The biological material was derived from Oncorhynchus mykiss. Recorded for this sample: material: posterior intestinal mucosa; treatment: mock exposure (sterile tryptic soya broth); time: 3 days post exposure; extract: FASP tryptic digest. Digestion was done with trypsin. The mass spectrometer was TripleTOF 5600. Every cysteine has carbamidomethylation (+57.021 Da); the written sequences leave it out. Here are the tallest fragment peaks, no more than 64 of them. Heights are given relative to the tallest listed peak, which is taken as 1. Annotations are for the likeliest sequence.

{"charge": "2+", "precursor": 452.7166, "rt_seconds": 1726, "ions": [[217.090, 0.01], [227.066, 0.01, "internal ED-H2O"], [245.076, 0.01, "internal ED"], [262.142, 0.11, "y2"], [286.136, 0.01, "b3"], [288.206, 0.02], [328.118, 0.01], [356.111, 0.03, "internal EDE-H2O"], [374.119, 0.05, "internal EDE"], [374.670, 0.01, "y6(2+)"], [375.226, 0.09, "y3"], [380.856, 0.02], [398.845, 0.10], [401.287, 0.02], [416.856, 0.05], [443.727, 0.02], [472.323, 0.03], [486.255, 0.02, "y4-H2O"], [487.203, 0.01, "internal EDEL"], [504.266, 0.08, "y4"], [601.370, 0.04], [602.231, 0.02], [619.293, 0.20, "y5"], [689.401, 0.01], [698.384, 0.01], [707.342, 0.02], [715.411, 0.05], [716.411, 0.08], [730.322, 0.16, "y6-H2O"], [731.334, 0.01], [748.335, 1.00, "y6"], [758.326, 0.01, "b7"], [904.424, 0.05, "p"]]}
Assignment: GVEDELDK
Probability: 99%
Lower-ranked matches: nothing close
Molecular formula: C37H61N9O17; Share of listed intensity explained: 78%; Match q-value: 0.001; Observed mass: 903.419 Da